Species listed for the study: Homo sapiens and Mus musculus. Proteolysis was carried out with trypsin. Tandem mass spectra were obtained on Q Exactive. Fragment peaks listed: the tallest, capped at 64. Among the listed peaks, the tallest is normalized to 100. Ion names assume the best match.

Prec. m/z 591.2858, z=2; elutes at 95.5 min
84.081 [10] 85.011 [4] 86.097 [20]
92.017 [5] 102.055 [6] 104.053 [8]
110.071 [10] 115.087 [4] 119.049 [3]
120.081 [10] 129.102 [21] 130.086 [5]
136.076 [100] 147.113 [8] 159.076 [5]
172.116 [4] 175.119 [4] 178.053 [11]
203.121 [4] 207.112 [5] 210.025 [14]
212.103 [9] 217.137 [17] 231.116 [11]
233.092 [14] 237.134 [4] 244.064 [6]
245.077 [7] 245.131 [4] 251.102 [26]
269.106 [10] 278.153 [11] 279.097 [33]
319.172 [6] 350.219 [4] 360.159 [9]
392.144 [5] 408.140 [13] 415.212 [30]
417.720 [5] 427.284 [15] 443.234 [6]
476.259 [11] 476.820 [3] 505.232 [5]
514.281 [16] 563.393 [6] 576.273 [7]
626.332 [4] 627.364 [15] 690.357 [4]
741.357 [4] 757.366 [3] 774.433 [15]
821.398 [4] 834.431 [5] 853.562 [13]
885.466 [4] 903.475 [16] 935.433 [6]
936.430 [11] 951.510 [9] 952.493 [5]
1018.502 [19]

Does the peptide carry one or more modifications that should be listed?
No.

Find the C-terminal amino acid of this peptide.
Lysine, written K.

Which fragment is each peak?
147.113 (y1 +K) | 278.153 (y2 +M) | 415.212 (y3 +H) | 514.281 (y4 +V) | 627.364 (y5 +L) | 774.433 (y6 +F) | 903.475 (y7 +E) | 1018.502 (y8 +D) | 279.097 (b2 +YD) | 408.140 (b3 +E) | 129.102 (y1-H2O) | 130.086 (y1-NH3) | 885.466 (y7-H2O) | 443.234 (y7-H2O^2) | 251.102 (a2) | 237.134 (int(VH)) | 245.077 (int(DE)) | 269.106 (int(HM)) | 350.219 (int(LVH)) | 392.144 (int(DEF)) | 505.232 (int(DEFL)) | 84.081 (Imm-K-NH3) | 86.097 (Imm-L/I) | 102.055 (Imm-E) | 104.053 (Imm-M) | 110.071 (Imm-H) | 120.081 (Imm-F) | 136.076 (Imm-Y)

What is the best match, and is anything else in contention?
YDEFLVHMK
Conf.: secure

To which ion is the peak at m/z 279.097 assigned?
That's b2 at m/z 279.097, in other words the first 2 residues (YD), charge 1+.

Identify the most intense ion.
m/z 136.076: Imm-Y, the immonium ion of tyrosine.